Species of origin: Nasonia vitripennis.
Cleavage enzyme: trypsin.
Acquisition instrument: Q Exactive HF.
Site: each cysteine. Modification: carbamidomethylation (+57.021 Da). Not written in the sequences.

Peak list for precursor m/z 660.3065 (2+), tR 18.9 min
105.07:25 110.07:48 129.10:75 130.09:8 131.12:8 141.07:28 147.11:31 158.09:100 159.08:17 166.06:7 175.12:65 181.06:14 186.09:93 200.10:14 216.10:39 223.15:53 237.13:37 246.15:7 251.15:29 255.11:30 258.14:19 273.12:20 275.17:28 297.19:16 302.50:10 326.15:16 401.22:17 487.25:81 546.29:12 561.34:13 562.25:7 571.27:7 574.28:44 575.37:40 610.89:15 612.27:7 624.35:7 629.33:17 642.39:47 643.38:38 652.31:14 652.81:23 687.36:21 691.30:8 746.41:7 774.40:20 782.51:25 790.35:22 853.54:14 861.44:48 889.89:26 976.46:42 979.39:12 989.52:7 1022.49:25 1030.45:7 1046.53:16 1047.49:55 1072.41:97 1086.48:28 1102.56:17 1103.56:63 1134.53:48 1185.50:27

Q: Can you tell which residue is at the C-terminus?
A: K, lysine.

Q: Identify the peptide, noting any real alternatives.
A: NASADSSLSPDQK (almost certain)

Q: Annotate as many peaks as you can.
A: 147.11 y1, 275.17 y2, 487.25 y4, 574.28 y5, 687.36 y6, 774.40 y7, 861.44 y8, 976.46 y9, 1047.49 y10, 1134.53 y11, 186.09 b2, 273.12 b3, 129.10 y1-H2O, 130.09 y1-NH3, 258.14 y2-NH3, 255.11 b3-H2O, 326.15 b4-H2O, 158.09 a2

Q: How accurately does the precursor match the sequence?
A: The error is -1.2 ppm, given a calculated m/z of 660.3073.

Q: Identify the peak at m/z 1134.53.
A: The signal at m/z 1134.53 corresponds to y11, namely the last 11 residues (SADSSLSPDQK), charge 1+.

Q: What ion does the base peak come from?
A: The peak at m/z 158.09 is assigned to a2, which represents the first 2 residues (NA), charge 1+, minus CO.